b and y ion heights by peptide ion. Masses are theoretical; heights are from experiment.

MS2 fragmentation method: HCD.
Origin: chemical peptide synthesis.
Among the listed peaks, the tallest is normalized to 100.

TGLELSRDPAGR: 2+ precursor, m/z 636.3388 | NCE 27
175.119 3 y_1
232.140 1 y_2
272.160 1 b_3
303.178 1 y_3
379.699 1 y_7 2+
400.230 100 y_4
436.241 3 y_8 2+
514.287 1 b_5
515.257 1 y_5
549.283 1 b_11 2+
601.319 1 b_6
757.420 1 b_7
872.447 77 b_8
1040.537 1 b_10
1097.559 2 b_11

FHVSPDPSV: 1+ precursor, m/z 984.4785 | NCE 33
205.118 2 y_2
285.135 100 b_2
302.171 60 y_3
384.203 64 b_3
417.198 6 y_4
471.235 27 b_4
514.251 19 y_5
568.288 2 b_5
601.283 21 y_6
683.315 19 b_6
837.410 5 y_8

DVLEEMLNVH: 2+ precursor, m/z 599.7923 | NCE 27
156.077 52 y_1
215.103 96 b_2
255.145 14 y_2
328.187 39 b_3
369.188 29 y_3
457.229 15 b_4
482.272 31 y_4
492.745 39 y_8 2+
586.272 13 b_5
613.313 46 y_5
717.312 10 b_6
742.355 93 y_6
830.396 6 b_7
871.398 100 y_7
984.482 67 y_8